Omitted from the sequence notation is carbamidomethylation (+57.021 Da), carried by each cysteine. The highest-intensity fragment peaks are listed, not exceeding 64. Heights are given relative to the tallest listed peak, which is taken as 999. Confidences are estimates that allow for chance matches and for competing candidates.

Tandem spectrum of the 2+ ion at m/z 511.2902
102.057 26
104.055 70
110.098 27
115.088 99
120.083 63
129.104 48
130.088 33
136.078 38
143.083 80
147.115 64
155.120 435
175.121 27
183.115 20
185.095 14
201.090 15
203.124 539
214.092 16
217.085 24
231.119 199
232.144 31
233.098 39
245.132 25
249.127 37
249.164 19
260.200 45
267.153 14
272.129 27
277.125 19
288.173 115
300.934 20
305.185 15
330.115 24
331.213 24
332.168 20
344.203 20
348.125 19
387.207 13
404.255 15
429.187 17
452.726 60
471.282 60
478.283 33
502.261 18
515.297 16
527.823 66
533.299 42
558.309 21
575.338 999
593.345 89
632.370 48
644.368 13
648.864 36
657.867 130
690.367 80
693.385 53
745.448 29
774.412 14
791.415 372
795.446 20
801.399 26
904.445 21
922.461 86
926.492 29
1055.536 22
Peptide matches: {"EFIVEVSAK": "90%"}
Calculated monoisotopic mass: 1020.5492 Da | Precursor error: +16.3 ppm | Matched intensity: 9% | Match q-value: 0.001 | Protein: Ribonuclease 3 (rnc, A0A2R8A0L4) | Position in protein: 193-201 | Organism: Carnobacterium divergens
Peak annotations:
102.057: a1
120.083: F immonium
129.104: y1-H2O
130.088: y1-NH3
147.115: y1
249.127: a2
267.153: y5(2+)
277.125: b2
305.185: y3
404.255: y4
533.299: y5
632.370: y6
745.448: y7
Likely also present: VMTDPFVGR/2 at m/z 511.27, with y1 175.121, b2 231.119, y2 232.144, y3 331.213, b3 332.168, y4 478.283, y5 575.338, y6 690.367, y7 791.415, y8 922.461

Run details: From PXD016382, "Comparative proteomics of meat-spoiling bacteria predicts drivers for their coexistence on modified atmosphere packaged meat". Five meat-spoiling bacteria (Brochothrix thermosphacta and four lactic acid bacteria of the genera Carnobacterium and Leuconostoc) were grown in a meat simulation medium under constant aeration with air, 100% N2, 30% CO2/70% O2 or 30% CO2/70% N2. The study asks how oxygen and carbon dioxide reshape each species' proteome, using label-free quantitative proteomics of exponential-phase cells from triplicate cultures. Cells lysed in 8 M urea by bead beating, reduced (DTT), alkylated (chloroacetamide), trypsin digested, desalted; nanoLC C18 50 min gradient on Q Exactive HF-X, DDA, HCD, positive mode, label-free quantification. Experimental condition: material: bacterial cells; medium: meat simulation medium; time: exponential growth phase. The peptides come from proteins digested with trypsin. MS2 spectra: HCD, acquired on Q Exactive HF-X.